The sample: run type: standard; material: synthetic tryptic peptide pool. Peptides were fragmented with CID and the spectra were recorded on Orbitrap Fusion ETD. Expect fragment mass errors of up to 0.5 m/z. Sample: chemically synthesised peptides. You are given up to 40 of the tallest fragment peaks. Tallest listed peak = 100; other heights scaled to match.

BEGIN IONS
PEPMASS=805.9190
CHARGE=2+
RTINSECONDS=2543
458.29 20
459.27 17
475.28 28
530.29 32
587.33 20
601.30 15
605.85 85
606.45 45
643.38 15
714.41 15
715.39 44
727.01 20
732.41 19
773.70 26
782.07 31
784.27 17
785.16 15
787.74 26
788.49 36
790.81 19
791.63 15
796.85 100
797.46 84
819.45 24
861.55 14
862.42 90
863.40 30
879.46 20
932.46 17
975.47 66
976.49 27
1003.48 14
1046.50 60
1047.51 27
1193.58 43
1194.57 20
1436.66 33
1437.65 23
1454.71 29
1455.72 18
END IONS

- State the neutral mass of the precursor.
  Taking the proton mass 1.00728 off the m/z and then multiplying by 2 gives 1609.823 Da.

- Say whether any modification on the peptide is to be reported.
  Modifications to report: none.

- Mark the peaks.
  {"y4": 475.28, "y10 2+": 605.85, "y12 2+": 727.01, "b11": 1193.58, "b13": 1436.66, "y4-NH3": 458.29, "y5-NH3": 587.33, "b5-H2O": 530.29, "b6-H2O": 601.30, "b7-H2O or y6-H2O": 714.41, "y6 or b7": 732.41, "b8-H2O or y7-H2O": 861.55, "y7 or b8": 879.46, "precursor-H2O 2+": 796.85, "b11 iso1": 1194.57, "b13 iso1": 1437.65}

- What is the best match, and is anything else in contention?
  - ASLEFALFQEGSRR (prob. 99%)